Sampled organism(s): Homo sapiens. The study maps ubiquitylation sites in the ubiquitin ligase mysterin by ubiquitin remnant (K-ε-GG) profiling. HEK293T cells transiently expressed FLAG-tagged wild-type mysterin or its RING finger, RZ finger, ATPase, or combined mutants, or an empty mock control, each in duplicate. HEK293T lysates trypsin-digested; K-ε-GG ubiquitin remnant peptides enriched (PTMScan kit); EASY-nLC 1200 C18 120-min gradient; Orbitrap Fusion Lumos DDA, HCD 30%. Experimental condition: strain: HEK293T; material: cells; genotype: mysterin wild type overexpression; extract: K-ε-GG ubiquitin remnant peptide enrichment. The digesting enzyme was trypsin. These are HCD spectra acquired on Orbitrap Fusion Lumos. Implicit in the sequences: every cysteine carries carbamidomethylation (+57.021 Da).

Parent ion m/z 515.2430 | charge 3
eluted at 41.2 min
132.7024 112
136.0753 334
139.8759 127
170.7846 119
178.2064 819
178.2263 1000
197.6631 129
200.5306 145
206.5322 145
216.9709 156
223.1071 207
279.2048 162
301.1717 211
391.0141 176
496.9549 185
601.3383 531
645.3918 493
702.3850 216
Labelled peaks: Imm-Y 136.0753; a2+ 223.1071; y4++ 301.1717; y4+ 601.3383; y5+ 702.3850
Peptide candidates:
1) YSSGGNFETPSK[+114.0429]R (tentative, 60%)
Neutral mass: 1542.707 Da